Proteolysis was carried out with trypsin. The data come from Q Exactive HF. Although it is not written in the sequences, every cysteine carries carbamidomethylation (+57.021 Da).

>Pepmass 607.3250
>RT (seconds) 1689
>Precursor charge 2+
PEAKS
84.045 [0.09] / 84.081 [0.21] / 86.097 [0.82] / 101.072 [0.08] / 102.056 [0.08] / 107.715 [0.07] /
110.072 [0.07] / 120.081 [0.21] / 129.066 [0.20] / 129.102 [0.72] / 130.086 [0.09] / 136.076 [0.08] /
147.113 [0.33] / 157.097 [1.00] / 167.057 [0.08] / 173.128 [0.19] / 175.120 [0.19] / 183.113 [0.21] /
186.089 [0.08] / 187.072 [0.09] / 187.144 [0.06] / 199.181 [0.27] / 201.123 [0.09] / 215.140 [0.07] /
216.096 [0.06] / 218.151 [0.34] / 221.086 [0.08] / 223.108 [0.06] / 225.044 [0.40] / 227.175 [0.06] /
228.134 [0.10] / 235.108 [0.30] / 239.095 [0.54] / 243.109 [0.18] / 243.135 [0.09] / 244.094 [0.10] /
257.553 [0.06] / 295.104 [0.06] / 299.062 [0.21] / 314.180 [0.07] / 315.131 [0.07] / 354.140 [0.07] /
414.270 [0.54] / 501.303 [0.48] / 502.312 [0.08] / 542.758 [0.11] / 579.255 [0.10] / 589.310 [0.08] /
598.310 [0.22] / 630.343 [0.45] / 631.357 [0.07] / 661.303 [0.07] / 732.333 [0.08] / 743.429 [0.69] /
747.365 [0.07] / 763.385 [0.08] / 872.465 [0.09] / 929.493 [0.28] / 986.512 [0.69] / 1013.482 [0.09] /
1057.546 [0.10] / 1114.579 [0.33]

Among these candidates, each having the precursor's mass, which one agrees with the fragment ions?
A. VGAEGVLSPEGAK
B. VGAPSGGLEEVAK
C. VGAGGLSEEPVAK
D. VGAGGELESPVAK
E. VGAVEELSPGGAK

D = VGAGGELESPVAK.

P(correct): 99%
Ion assignments: b2 157.097, immonium L/I 86.097, a2 129.102, y10 986.512, y7 743.429, y4 414.270, y5 501.303, y6 630.343, y2 218.151, y12 1114.579, y1 147.113, y9 929.493, precursor-H2O++ 598.310, immonium K-NH3 84.081, int. GA 129.066, int. GAGG 243.109, b3 228.134, y11 1057.546, int. GGE 244.094, y2-NH3 201.123, y8 872.465, y1-NH3 130.086, int. GE 187.072, immonium E-H2O 84.045, int. EL 243.135, int. GAG 186.089, int. GA-CO 101.072, immonium E 102.056, int. AGGE 315.131, int. EL-CO 215.140